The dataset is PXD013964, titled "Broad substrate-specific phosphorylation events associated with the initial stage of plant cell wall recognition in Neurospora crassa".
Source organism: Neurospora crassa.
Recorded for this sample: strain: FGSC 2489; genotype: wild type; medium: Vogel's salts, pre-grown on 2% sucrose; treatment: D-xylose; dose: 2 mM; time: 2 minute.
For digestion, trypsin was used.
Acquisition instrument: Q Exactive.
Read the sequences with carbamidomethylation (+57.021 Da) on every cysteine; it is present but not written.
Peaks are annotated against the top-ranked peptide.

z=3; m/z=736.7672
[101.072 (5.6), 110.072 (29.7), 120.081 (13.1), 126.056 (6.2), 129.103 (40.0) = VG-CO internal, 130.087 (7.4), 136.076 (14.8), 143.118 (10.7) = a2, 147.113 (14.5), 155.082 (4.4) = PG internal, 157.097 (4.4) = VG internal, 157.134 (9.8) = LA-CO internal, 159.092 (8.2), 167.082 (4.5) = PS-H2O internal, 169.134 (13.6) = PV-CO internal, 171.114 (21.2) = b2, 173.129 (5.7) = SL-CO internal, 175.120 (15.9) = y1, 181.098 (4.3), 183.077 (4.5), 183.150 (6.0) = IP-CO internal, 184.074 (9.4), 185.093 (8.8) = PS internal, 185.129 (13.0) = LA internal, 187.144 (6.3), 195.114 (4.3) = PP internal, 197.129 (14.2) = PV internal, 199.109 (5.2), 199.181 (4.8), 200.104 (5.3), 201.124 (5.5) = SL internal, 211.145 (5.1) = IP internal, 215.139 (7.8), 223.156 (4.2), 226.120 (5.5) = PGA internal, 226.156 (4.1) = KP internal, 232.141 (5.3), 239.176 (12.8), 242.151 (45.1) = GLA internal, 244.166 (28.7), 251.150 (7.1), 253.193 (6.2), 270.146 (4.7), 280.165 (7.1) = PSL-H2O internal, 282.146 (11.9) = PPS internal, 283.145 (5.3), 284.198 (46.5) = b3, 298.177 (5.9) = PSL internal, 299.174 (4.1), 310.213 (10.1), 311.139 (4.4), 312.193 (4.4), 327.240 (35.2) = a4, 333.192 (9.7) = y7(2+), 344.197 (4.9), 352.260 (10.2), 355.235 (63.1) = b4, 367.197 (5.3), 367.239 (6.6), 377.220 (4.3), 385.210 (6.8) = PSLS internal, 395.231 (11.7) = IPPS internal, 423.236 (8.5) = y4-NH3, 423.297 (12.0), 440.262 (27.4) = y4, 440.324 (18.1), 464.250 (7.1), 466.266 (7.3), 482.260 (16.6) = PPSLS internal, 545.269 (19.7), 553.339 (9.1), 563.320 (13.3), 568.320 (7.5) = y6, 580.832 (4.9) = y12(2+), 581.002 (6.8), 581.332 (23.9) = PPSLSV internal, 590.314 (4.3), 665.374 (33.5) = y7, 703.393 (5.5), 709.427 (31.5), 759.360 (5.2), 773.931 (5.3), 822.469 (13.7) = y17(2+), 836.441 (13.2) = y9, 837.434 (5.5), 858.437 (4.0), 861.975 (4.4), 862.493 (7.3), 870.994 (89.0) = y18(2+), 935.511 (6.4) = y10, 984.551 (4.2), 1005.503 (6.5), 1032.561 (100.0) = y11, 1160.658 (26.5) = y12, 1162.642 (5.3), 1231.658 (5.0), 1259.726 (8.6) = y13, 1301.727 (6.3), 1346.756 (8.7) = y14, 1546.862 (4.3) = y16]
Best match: LGLAIPPSLSVKPVGNPGAPPAR
Posterior probability: 0.99
Chemical formula: C101H170N28O27; Monoisotopic mass: 2207.2790 Da; Backbone bonds with an ion: 16 of 22; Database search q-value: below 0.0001; Protein: MAP kinase kinase (mek-1, Q7RYZ6); Residues: 60-82; Taxon: Neurospora crassa; Precursor neutral mass: 2207.280 Da; Order not shown by the fragments: L1-G2, S8-L9, G15-N16, G18-A19, P20-A22